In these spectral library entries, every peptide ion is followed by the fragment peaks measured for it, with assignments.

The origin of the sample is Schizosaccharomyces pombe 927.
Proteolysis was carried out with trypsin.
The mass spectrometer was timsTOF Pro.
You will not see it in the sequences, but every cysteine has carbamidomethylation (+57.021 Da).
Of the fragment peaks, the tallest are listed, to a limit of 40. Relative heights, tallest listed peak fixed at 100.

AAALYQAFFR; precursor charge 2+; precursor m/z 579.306
831.415:100 y6
668.352:67 y5
944.495:18 y7
1016.539:13
541.293:13
540.295:12 y4
786.366:8
1015.538:8 y8
476.253:7 int ALYQ
722.363:7
469.256:7 y3
609.310:6
947.510:5
363.165:5 int YQA
814.380:5
908.441:5
414.205:4
932.437:4
541.312:4
204.063:4
651.333:4
345.223:3
642.311:3
650.344:3
299.204:3
256.161:3
358.044:3
490.267:3 b5
514.788:3
414.241:3
653.329:3
1615.814:3
797.377:3
634.336:3
202.089:3
688.406:3
514.261:3
337.217:3
214.118:3 b3
540.257:3
Match probability: 0.99

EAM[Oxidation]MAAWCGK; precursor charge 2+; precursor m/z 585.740
692.316:100 y6
372.226:44
823.358:43 y7
330.111:42 b3-H2O
622.282:32
683.378:30
621.282:28 y5
364.166:25 y3
550.247:20 y4
461.148:17 b4-H2O
907.393:16
560.242:15
553.744:13 parent-CH4SO++
544.734:13
532.187:12 b5-H2O
970.392:11 y8
833.338:11
602.198:9
385.157:8
621.300:8
958.409:8
440.197:8
844.370:8
557.239:7 b6-CH4SO
798.392:7
906.465:7
344.122:7
522.251:7
790.313:7
764.378:7
434.175:7
545.311:7
193.861:6
529.224:6
911.464:6
434.741:6
1039.581:6
460.199:6 int MAAW
1056.446:6
569.235:6
Match probability: 0.99

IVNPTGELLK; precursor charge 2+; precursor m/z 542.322
757.446:100 y7
871.488:61 y8
660.395:23 y6
559.342:21 y5
498.255:19 int PTGEL
385.172:16 int PTGE
612.299:14
970.555:14 y9
583.340:12
499.214:12
725.385:11
373.284:9 y3
611.339:9 int PTGELL
502.321:8 y4
260.192:8 y2
882.453:7
482.186:6
838.439:6
853.469:5 y8-H2O
739.431:5 y7-H2O
298.100:5
670.376:4
855.469:4
266.110:4
578.241:4
373.210:4
871.453:4
398.209:4
419.233:3
711.361:3 b7
642.386:3 y6-H2O
256.127:3 int PTG
510.184:3
629.342:3
514.281:3
327.199:3 b3
584.306:3
585.308:3
401.201:3 int TGEL
343.237:3
Match probability: 0.99

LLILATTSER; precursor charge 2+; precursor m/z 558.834
777.411:100 y7
664.327:70 y6
890.494:38 y8
593.289:28 y5
492.241:19 y4
548.318:9
340.264:7
760.391:7 y7-NH3
374.169:6 y3-NH3
872.483:5 y8-H2O
1003.577:4 y9
1004.600:4
647.318:4
987.452:4
775.385:3
620.297:3
501.266:3
846.467:3
646.315:2 y6-H2O
759.393:2 y7-H2O
837.454:2
430.245:2
380.174:2
343.162:2
760.409:2
438.182:2
429.169:2
440.172:2
733.381:2
568.281:2
947.454:2
891.541:2
664.361:2
815.394:2
437.681:2
635.894:2
391.202:2
341.226:2
741.413:2
531.245:2
Match probability: 0.99

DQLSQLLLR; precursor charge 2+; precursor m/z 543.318
729.464:100 y6
842.547:86 y7
426.199:23 b4-H2O
642.429:17 y5
514.374:11 y4
329.184:8 a3
625.400:8 y5-NH3
401.283:7 y3
712.436:6 y6-NH3
271.171:5
529.351:5
340.149:5 b3-NH3
244.094:5 b2
616.341:5
322.137:5
312.152:4
598.342:4
321.152:4
462.746:4
668.451:4
449.242:4
498.373:4
842.573:4
472.218:4
505.276:4
399.260:3
560.258:3
897.504:3
367.164:3
369.280:3
422.281:3
378.825:3
859.470:3
757.454:3
777.427:3
624.247:3
634.390:3
769.520:3
871.539:3
298.180:3
Match probability: 0.99

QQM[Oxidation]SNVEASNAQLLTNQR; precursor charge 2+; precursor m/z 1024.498
2047.981:100 parent
2029.969:51
518.269:17 y4
704.299:14 b6
631.357:12 y5
570.196:8
687.280:7 b6-NH3
417.224:6 y3
744.435:5 y6
904.380:5 b8
1946.823:4
1965.981:3
944.536:3
1215.651:3 y11
491.191:3 b4
456.165:3
909.326:2
872.503:2 y7
548.243:2
1530.412:2
595.280:2
1007.490:2
353.720:2
387.129:2 b3-NH3
541.211:2
607.251:2
614.345:2
624.243:2
669.261:2
486.217:2
386.155:2 b3-H2O
389.127:2
577.233:2
1145.616:2
1270.492:2
784.283:2
705.262:2
992.995:2
475.241:2
676.302:2
Match probability: 0.99